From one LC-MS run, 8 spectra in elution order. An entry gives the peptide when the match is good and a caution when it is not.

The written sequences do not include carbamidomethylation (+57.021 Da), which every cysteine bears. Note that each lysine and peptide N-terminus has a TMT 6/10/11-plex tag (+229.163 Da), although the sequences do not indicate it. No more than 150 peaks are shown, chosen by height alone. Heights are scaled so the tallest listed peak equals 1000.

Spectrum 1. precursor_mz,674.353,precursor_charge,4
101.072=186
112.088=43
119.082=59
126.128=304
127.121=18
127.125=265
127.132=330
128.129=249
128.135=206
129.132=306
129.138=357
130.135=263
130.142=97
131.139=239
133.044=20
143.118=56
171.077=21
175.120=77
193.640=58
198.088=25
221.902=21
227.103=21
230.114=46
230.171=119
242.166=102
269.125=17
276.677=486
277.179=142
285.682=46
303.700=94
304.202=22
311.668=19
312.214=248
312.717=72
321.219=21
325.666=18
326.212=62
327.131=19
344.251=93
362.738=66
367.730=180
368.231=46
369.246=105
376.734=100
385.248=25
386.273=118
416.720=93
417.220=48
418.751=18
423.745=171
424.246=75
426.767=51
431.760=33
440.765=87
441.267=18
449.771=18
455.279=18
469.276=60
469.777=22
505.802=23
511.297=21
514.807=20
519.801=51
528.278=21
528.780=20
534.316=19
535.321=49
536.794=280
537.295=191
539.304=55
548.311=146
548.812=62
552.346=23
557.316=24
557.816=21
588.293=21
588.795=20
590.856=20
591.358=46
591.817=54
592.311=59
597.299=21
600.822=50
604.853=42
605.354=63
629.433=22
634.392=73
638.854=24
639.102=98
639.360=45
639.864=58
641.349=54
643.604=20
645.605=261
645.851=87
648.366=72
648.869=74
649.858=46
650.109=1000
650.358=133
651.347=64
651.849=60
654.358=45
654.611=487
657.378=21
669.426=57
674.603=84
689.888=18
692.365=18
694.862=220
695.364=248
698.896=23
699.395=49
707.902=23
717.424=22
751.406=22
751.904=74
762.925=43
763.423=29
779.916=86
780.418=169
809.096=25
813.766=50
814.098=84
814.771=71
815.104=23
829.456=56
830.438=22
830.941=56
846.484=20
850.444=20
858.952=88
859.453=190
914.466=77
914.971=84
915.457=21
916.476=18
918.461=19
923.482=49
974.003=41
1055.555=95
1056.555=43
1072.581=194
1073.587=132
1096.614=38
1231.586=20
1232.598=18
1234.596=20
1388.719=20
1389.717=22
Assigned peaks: 101.072 = Imm-Q, 112.088 = Imm-R-17, 126.128 = tag reporter, 127.121 = tag reporter, 127.125 = tag reporter, 127.132 = tag reporter, 128.129 = tag reporter, 128.135 = tag reporter, 129.132 = tag reporter, 129.138 = tag reporter, 130.135 = tag reporter, 130.142 = tag reporter, 131.139 = tag reporter, 133.044 = Imm-C(cam), 175.120 = y1, 193.640 = b1^2, 230.171 = whole tag, 242.166 = b2^2, 276.677 = b3-98^2, 277.179 = b3-98^2 isotope, 325.666 = b3^2, 326.212 = b4-98^2, 376.734 = b5-98^2, 386.273 = b1, 416.720 = b5-18^2, 417.220 = b5-18^2 isotope, 423.745 = y5^2, 424.246 = y5^2 isotope, 440.765 = b6-98^2, 441.267 = b6-98^2 isotope, 469.276 = b7-98^2, 469.777 = b7-98^2 isotope, 519.801 = b8-98^2, 528.278 = y7-17^2, 528.780 = y7-17^2 isotope, 536.794 = y7^2, 537.295 = y7^2 isotope, 548.311 = b9-98^2, 548.812 = b9-98^2 isotope, 552.346 = b3-98, 588.293 = b9-18^2, 588.795 = b9-18^2 isotope, 591.817 = y8-18^2, 592.311 = y8-17^2, 597.299 = b9^2, 600.822 = y8^2, 604.853 = b10-98^2, 605.354 = b10-98^2 isotope, 629.433 = y3, 648.366 = b11-98^2, 648.869 = b11-98^2 isotope, 649.858 = p-98^4, 651.347 = y9^2, 651.849 = y9^2 isotope, 669.426 = y4-17, 694.862 = y10^2, 695.364 = y10^2 isotope, 698.896 = b12-98^2, 751.406 = y11^2, 762.925 = b13-98^2, 763.423 = b13-98^2 isotope, 779.916 = y12^2, 829.456 = y5-17, 830.438 = y13^2, 846.484 = y5, 850.444 = b5, 858.952 = y14^2, 914.466 = y15-17^2, 914.971 = y15-17^2 isotope, 1055.555 = y7-17, 1056.555 = y7-17 isotope, 1072.581 = y7, 1073.587 = y7 isotope, 1388.719 = y10, 1389.717 = y10 isotope
Assignment: RPS(ph)VTQGTGLSTQPECGPKR
Estimated confidence: 0.98
PTMs: phosphorylation on S3; From protein: Non-lysosomal glucosylceramidase (Gba2, Q69ZF3)

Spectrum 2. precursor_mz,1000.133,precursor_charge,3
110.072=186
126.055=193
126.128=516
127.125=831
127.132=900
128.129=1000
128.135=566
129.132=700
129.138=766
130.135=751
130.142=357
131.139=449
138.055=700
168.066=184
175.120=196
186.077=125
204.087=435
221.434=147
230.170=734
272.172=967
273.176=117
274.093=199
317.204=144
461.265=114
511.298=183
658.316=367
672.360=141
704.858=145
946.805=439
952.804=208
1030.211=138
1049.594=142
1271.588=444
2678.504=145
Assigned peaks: 126.128 = tag reporter, 127.125 = tag reporter, 127.132 = tag reporter, 128.129 = tag reporter, 128.135 = tag reporter, 129.132 = tag reporter, 129.138 = tag reporter, 130.135 = tag reporter, 130.142 = tag reporter, 131.139 = tag reporter, 175.120 = y1, 230.170 = whole tag, 272.172 = y2, 273.176 = y2 isotope, 317.204 = b1, 461.265 = b4^2, 658.316 = y5, 1049.594 = b5
Assignment: SSCKQPGM(ox)GPGS(ph)PVSDVDQEEPR
Estimated confidence: 0.45
Also possible: SSCKQPGM(ox)GPGSPVS(ph)DVDQEEPR, 0.40
The fragments leave the site open.
From protein: Phospholipid phosphatase-related protein type 3 (Plppr3, Q7TPB0)

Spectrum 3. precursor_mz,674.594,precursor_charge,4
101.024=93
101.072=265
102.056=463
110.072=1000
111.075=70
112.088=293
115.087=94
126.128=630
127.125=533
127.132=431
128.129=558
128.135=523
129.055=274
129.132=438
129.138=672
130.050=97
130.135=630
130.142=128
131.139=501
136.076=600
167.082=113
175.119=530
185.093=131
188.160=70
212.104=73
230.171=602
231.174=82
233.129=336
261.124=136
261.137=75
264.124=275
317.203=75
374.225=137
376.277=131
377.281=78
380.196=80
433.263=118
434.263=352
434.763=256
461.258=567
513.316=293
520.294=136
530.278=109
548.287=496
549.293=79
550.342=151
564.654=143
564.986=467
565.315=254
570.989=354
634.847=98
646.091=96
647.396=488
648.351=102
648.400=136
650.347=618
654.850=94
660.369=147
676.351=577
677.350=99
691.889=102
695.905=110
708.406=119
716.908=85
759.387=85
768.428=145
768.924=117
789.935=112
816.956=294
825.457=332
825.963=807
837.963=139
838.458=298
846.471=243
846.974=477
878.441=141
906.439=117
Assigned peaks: 101.072 = Imm-Q, 102.056 = Imm-E, 112.088 = Imm-R-17, 126.128 = tag reporter, 127.125 = tag reporter, 127.132 = tag reporter, 128.129 = tag reporter, 128.135 = tag reporter, 129.132 = tag reporter, 129.138 = tag reporter, 130.135 = tag reporter, 130.142 = tag reporter, 131.139 = tag reporter, 136.076 = Imm-Y, 175.119 = y1, 230.171 = whole tag, 231.174 = whole tag isotope, 317.203 = b1, 374.225 = b2, 433.263 = a3, 434.263 = y7^2, 434.763 = y7^2 isotope, 461.258 = b3, 513.316 = y4, 520.294 = a4, 530.278 = b4-18, 548.287 = b4, 549.293 = b4 isotope, 648.351 = a5, 676.351 = b5, 677.350 = b5 isotope, 759.387 = b6-18, 846.471 = y14-98^2, 846.974 = y14-98^2 isotope, 878.441 = a7, 906.439 = b7
Assignment: SGSSQTEPYLERPS(ph)PTRPLQR
Estimated confidence: 0.85
Also possible: other, 0.15
PTMs: phosphorylation on S14; From protein: DENN domain-containing protein 4B (Dennd4b, Q3U1Y4)

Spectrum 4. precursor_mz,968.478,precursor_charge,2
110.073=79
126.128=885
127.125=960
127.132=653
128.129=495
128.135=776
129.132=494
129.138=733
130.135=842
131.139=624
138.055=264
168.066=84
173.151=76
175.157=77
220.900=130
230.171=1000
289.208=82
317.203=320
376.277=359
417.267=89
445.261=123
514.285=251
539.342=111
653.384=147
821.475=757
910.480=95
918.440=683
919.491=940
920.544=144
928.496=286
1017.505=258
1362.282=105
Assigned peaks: 126.128 = tag reporter, 127.125 = tag reporter, 127.132 = tag reporter, 128.129 = tag reporter, 128.135 = tag reporter, 129.132 = tag reporter, 129.138 = tag reporter, 130.135 = tag reporter, 131.139 = tag reporter, 230.171 = whole tag, 289.208 = a1, 317.203 = b1, 376.277 = y1, 417.267 = a2, 445.261 = b2, 514.285 = b3-98, 539.342 = y2, 653.384 = y3, 821.475 = y5, 918.440 = b7-98, 919.491 = p-98^2, 920.544 = y6, 1017.505 = b8-98
Assignment: SQS(ph)TTSDVPANYK
Estimated confidence: 0.75
Also possible: SQST(ph)TSDVPANYK, 0.10; SQSTTS(ph)DVPANYK, 0.10; SQSTT(ph)SDVPANYK, 0.05
The fragments leave the site open.
From protein: TBC1 domain family, member 22B (Tbc1d22b, Q80VE5)

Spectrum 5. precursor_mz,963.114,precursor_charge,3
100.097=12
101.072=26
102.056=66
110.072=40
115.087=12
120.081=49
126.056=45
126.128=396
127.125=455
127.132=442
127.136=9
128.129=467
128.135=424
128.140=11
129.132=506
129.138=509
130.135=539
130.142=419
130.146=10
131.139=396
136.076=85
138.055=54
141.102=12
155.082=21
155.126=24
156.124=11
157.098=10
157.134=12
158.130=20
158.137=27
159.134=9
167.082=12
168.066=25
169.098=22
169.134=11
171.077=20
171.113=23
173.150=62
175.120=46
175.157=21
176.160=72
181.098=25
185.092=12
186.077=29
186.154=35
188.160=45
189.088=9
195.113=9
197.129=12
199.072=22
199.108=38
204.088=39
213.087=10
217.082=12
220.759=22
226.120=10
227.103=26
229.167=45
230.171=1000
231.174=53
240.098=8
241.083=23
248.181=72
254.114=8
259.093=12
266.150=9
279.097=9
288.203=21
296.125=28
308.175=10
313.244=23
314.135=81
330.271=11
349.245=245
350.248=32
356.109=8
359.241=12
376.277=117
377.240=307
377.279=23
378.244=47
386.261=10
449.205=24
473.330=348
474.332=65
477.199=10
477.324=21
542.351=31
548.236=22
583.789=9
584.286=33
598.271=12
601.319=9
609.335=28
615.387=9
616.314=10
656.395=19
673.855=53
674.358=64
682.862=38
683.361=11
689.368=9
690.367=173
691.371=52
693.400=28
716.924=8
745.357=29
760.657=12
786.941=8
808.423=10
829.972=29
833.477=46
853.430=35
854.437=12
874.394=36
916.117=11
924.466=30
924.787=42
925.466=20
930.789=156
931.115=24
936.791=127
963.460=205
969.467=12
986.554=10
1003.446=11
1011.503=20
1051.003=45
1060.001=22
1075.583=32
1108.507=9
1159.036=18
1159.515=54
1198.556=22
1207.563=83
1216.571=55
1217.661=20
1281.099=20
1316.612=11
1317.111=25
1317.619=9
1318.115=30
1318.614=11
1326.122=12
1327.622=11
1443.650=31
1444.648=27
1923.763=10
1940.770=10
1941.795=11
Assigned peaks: 102.056 = Imm-E, 120.081 = Imm-F, 126.128 = tag reporter, 127.125 = tag reporter, 127.132 = tag reporter, 127.136 = tag reporter, 128.129 = tag reporter, 128.135 = tag reporter, 128.140 = tag reporter, 129.132 = tag reporter, 129.138 = tag reporter, 130.135 = tag reporter, 130.142 = tag reporter, 130.146 = tag reporter, 131.139 = tag reporter, 136.076 = Imm-Y, 230.171 = whole tag, 231.174 = whole tag isotope, 296.125 = PTD-18 internal, 314.135 = PTD internal, 349.245 = a1, 350.248 = a1 isotope, 376.277 = y1, 377.240 = b1, 377.279 = y1 isotope, 378.244 = b1 isotope, 473.330 = y2, 474.332 = y2 isotope, 477.199 = PTDY internal, 542.351 = y3-98, 548.236 = PTDYA internal, 609.335 = y9-98^2, 656.395 = y4-98, 673.855 = y10-98^2, 674.358 = y10-98^2 isotope, 690.367 = b4, 691.371 = b4 isotope, 853.430 = b5, 854.437 = b5 isotope, 924.466 = b6, 925.466 = b6 isotope, 1011.503 = b7, 1217.661 = y9-98, 1443.650 = b11, 1444.648 = b11 isotope
Assignment: FPTDYASTSEDEFGSNRNS(ph)PK
Estimated confidence: 0.90
Also possible: FPTDYASTSEDEFGS(ph)NRNSPK, 0.05
The fragments leave the site open.
PTMs: phosphorylation on S19; From protein: Centrosomal protein of 170 kDa (Cep170, Q6A065)

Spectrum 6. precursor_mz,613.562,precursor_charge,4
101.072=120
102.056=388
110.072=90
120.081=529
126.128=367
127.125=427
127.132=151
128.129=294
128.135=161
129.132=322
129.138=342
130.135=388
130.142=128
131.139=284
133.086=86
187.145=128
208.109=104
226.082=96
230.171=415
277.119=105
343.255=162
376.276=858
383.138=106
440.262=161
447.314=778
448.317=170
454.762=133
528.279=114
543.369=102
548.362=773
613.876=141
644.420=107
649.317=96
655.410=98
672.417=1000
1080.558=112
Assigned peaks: 102.056 = Imm-E, 120.081 = Imm-F, 126.128 = tag reporter, 127.125 = tag reporter, 127.132 = tag reporter, 128.129 = tag reporter, 128.135 = tag reporter, 129.132 = tag reporter, 129.138 = tag reporter, 130.135 = tag reporter, 130.142 = tag reporter, 131.139 = tag reporter, 230.171 = whole tag, 277.119 = EF internal, 343.255 = b1, 376.276 = y1, 447.314 = y2, 448.317 = y2 isotope, 543.369 = b3, 548.362 = y3, 644.420 = y4-17, 672.417 = b4
Assignment: LISESS(ph)PM(ox)NEFETLTAK
Estimated confidence: 0.75
Also possible: LISES(ph)SPM(ox)NEFETLTAK, 0.10; other, 0.15
The fragments leave the site open.
From protein: Kinesin-like protein KIF21A (Kif21a, Q9QXL2)

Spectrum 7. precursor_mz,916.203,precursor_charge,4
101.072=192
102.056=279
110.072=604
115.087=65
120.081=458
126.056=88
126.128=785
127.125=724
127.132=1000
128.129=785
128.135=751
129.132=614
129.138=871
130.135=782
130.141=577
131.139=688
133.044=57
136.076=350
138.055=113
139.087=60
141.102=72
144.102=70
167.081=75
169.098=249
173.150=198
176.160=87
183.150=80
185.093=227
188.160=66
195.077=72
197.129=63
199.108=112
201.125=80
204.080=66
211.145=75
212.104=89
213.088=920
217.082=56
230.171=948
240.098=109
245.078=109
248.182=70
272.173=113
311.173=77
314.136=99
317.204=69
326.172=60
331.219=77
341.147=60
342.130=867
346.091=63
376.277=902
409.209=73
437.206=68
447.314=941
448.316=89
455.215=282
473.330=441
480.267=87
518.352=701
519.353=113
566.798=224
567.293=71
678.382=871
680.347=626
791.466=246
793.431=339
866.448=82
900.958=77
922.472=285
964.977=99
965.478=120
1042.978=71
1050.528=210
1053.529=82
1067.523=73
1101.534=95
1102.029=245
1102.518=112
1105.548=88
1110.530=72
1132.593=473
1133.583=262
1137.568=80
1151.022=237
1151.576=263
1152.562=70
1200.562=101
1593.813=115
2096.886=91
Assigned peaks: 101.072 = Imm-Q, 102.056 = Imm-E, 110.072 = Imm-H, 120.081 = Imm-F, 126.128 = tag reporter, 127.125 = tag reporter, 127.132 = tag reporter, 128.129 = tag reporter, 128.135 = tag reporter, 129.132 = tag reporter, 129.138 = tag reporter, 130.135 = tag reporter, 130.141 = tag reporter, 131.139 = tag reporter, 133.044 = Imm-C(cam), 136.076 = Imm-Y, 183.150 = LP-28 internal, 185.093 = PD-28 internal, 211.145 = LP internal, 213.088 = PD internal, 217.082 = DE-28 internal, 230.171 = whole tag, 245.078 = DE internal, 317.204 = b1, 326.172 = LPD internal, 342.130 = PDE internal, 376.277 = y1, 447.314 = y2, 448.316 = y2 isotope, 455.215 = LPDE internal, 480.267 = b2, 518.352 = y3, 519.353 = y3 isotope, 566.798 = y8^2, 678.382 = y4, 680.347 = b4, 791.466 = y5, 793.431 = b5, 922.472 = b6, 964.977 = b15-98^2, 965.478 = b15-98^2 isotope, 1050.528 = b7, 1110.530 = b18-98^2, 1132.593 = y8, 1151.022 = b18-17^2, 1151.576 = b8, 1593.813 = b12
Assignment: SYAEIEQTITLDHS(ph)EGFSVLPDELCAAK
Estimated confidence: 0.65
Also possible: SYAEIEQTIT(ph)LDHSEGFSVLPDELCAAK, 0.15; SYAEIEQTITLDHSEGFS(ph)VLPDELCAAK, 0.10
The fragments leave the site open.
From protein: Ankyrin-2 (Ank2, Q8C8R3)

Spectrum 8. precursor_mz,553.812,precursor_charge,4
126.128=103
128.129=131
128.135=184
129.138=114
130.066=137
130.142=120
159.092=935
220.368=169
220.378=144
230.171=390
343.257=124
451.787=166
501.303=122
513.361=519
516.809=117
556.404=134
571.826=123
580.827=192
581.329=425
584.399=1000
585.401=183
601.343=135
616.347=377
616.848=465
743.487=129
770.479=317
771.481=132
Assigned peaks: 126.128 = tag reporter, 128.129 = tag reporter, 128.135 = tag reporter, 129.138 = tag reporter, 130.142 = tag reporter, 159.092 = Imm-W, 230.171 = whole tag, 343.257 = b1, 451.787 = y6-98^2, 513.361 = b3, 556.404 = a4, 580.827 = y8-98^2, 584.399 = b4, 585.401 = b4 isotope, 616.347 = y9-98^2, 616.848 = y9-98^2 isotope, 770.479 = b5, 771.481 = b5 isotope
Assignment: ILGAWLAEETSS(ph)LRK
Estimated confidence: 0.40
Also possible: ILGAWLAEETS(ph)SLRK, 0.35; ILGAWLAEET(ph)SSLRK, 0.20
The fragments leave the site open.
From protein: Neurochondrin (Ncdn, Q9Z0E0)

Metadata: Material from Mus musculus was analysed. Sample details: method: TMT labelled, phosphopeptide enrichment, LC-MS/MS. The peptides result from digestion with trypsin. Fragmentation technique: HCD.